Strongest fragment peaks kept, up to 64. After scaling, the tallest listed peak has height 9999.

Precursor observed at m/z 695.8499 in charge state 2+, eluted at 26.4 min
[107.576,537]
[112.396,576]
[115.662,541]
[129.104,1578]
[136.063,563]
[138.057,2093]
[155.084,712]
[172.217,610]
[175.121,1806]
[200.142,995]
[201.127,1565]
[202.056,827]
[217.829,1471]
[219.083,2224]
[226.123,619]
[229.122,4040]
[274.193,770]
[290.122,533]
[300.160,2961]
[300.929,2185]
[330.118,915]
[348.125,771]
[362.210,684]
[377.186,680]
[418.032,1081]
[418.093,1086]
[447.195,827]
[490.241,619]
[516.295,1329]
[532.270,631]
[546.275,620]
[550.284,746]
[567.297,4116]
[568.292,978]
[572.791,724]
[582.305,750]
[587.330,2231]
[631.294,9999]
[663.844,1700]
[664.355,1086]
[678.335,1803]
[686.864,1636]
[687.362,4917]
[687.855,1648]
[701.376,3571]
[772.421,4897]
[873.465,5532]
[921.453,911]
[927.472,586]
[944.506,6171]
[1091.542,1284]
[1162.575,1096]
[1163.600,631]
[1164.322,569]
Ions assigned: y9 944.506, y8 873.465, y7 772.421, b2 229.122, y6 701.376, b3 300.160, y5 587.330, int AM[Oxidation] 219.083, y1 175.121, a2 201.127, y4 516.295, y10 1091.542, y11 1162.575, int EAM[Oxidation]-H2O 330.118, b4 447.195, int EAM[Oxidation] 348.125, y2 274.193, y11-H2O++ 572.791, y10++ 546.275, y9-NH3 927.472, int AM[Oxidation]A 290.122
Likeliest peptide: VEAM[Oxidation]ATANANQVR, secure, 99%
Chemical formula: C55H95N19O21S; Explained intensity: 47%; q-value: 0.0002

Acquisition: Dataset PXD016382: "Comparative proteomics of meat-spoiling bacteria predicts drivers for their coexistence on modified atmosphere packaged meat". Experimental condition: material: bacterial cells; medium: meat simulation medium; time: exponential growth phase. Protein cleavage by trypsin. The spectra come from Q Exactive HF-X, and fragmentation was by HCD.